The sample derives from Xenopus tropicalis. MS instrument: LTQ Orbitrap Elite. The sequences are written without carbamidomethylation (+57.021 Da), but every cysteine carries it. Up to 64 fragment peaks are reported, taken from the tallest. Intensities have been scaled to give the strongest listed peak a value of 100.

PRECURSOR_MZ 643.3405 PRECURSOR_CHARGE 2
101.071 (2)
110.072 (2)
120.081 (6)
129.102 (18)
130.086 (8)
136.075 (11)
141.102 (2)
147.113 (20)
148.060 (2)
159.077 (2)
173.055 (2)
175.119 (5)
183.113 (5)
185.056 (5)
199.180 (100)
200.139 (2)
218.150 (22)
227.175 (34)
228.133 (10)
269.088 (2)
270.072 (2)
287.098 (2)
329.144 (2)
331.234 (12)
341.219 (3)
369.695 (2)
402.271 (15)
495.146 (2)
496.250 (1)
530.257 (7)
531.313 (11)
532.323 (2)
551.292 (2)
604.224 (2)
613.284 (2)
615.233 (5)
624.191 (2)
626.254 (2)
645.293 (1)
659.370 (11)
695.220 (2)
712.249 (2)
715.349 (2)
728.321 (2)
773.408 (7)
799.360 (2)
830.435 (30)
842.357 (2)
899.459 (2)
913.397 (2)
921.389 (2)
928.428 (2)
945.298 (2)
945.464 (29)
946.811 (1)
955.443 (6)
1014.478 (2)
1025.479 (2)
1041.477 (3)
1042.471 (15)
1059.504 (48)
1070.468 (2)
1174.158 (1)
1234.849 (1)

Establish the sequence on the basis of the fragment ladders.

At charge 2+, a precursor m/z of 643.3405 gives a neutral mass of 1284.666 Da.

With water plus a proton (19.018) as the starting point, the y ladder from the C-terminus reads:
y1 147.113: +128.095 = K
y2 218.150: +71.037 = A
y3 331.234: +113.084 = L/I
y4 402.271: +71.037 = A
y5 531.313: +129.042 = E
y6 659.370: +128.057 = Q
y7 773.408: +114.038 = N
y8 830.435: +57.027 = G
y9 945.464: +115.029 = maybe D
y10 1059.504: +114.040 = N
From the last y ion to the intact peptide (MH+): 226.17 = maybe L/I + L/I

Starting from a proton (1.007), the b series reads from the N-terminus:
b2 227.175: +226.168 = maybe L/I + L/I
b3 341.219: +114.044 = N
b 955.443: +614.224 = residues left unassigned
Going from the last b ion to the whole peptide (MH+ minus water): 312.22 = maybe R + R

That gives [226.168 Da]N[115.029 Da]GNQEALAK; these steps do not settle the rest. Read L as L or I.

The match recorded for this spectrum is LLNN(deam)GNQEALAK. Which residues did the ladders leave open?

Gap 226.168 -> LL (226.168)
Gap 115.029 -> N(deam) (115.027)
The whole peptide comes to 1284.667 Da, against 1284.666 measured.

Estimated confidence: 99%
Labelled peaks:
101.07	Q immonium
129.10	y1-18
130.09	y1-17
147.11	y1
173.06	internal N(deam)G
199.18	a2
200.14	y2-18
218.15	y2
227.18	b2
228.13	internal LN
287.10	internal NN(deam)G
329.14	internal QEA
331.23	y3
341.22	b3
402.27	y4
530.26	y10^2
531.31	y5
532.32	y5 isotope
659.37	y6
773.41	y7
830.44	y8
928.43	y9-17
945.46	y9
955.44	b9
1042.47	y10-17
1059.50	y10